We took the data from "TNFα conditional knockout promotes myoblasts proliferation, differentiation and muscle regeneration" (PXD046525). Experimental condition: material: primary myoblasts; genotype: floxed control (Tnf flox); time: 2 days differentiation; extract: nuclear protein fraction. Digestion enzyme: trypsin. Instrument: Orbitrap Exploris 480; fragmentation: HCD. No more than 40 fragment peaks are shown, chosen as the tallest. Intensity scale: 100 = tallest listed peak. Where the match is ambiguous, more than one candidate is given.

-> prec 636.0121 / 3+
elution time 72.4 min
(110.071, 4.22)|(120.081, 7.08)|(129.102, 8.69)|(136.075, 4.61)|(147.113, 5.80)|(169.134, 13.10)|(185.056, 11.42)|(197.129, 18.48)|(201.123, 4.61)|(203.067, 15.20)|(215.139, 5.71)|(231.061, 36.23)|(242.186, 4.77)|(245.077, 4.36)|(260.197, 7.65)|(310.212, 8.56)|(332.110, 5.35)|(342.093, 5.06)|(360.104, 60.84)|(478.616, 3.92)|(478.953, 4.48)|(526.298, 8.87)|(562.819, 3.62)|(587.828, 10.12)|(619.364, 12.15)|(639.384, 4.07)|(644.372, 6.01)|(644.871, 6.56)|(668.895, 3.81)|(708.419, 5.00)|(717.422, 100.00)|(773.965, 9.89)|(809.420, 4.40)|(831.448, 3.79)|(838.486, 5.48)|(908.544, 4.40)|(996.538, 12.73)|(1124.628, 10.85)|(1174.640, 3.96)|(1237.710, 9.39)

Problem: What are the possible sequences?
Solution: DDEIPVLKDELIHELK
Est. probability: 99%

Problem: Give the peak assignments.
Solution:
110.071: immonium H
129.102: y1-H2O
147.113: y1
169.134: PV-CO internal
197.129: PV internal
203.067: a2
231.061: b2
242.186: y2-H2O
245.077: DE internal
260.197: y2
310.212: IPV internal
332.110: a3
342.093: b3-H2O
360.104: b3
526.298: y4
562.819: y9 2+
619.364: y10 2+
639.384: y5
668.895: y11 2+
708.419: y12-H2O 2+
717.422: y12 2+
773.965: y13 2+
838.486: y14 2+
996.538: y8
1124.628: y9
1237.710: y10

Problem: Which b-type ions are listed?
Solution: b2 and b3.

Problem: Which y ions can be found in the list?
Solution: y1, y2, y4, y5, y8, y9, y10, y11, y12, y13 and y14.

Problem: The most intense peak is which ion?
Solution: mz=717.422; ion=y12 2+; description=the last 12 residues (PVLKDELIHELK), charge 2+